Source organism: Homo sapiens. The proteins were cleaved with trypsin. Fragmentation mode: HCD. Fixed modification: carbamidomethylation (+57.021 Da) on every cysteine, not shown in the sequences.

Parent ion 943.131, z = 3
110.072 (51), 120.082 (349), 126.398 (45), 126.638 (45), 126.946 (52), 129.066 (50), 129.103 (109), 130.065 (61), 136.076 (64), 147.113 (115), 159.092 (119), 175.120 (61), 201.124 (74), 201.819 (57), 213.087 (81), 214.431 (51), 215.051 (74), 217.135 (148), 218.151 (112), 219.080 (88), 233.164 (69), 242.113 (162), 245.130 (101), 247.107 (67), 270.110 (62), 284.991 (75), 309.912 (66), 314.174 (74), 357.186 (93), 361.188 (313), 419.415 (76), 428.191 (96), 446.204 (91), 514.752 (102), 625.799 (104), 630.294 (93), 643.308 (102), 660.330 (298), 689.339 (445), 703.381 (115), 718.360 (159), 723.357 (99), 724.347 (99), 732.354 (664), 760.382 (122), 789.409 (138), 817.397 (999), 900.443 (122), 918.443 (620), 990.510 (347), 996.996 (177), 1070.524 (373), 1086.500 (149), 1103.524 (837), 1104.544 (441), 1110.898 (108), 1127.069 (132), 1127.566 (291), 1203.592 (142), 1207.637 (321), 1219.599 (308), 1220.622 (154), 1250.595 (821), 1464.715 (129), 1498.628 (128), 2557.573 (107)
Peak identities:
m/z 147.113: y1 +K
m/z 218.151: y2 +A
m/z 689.339: y6
m/z 760.382: y7 +A
m/z 817.397: y8 +G
m/z 918.443: y9 +T
m/z 1103.524: y11 +GQ
m/z 1250.595: y12 +F
m/z 625.799: y12^2
m/z 996.996: y18^2
m/z 1070.524: y19^2 +F
m/z 1127.069: y20^2 +L
m/z 1219.599: y22^2 +GQ
m/z 242.113: b3 +SGP
m/z 446.204: b5 +FG
m/z 990.510: b9
m/z 732.354: b13^2
m/z 129.103: y1-H2O
m/z 201.124: y2-NH3
m/z 900.443: y9-H2O
m/z 514.752: y10-H2O^2
m/z 1086.500: y11-NH3
m/z 428.191: b5-H2O
m/z 723.357: b13-H2O^2
m/z 129.066: internal GA
m/z 213.087: internal PD
m/z 217.135: internal PF-CO
m/z 245.130: internal PF
m/z 120.082: immonium F
m/z 159.092: immonium W
m/z 1127.566: y20^2 13C
What it could be:
1. SGPFGQLFRPDNFIFGQTGAGNNWAK selected as M+1 (prob. 0.90)
Modifications: none
Theoretical neutral mass: 2825.3674 Da
Share of listed intensity explained: 67%
Cleavages seen: 16 of 25
Source protein: Tubulin beta-6 chain (TUBB6, Q9BUF5)
Protein positions: 78-103
Observed mass: 2826.371 Da (M+1 peak)
Residues whose order the peaks leave open: S1-P3, P10-F13, G16-Q17, G21-W24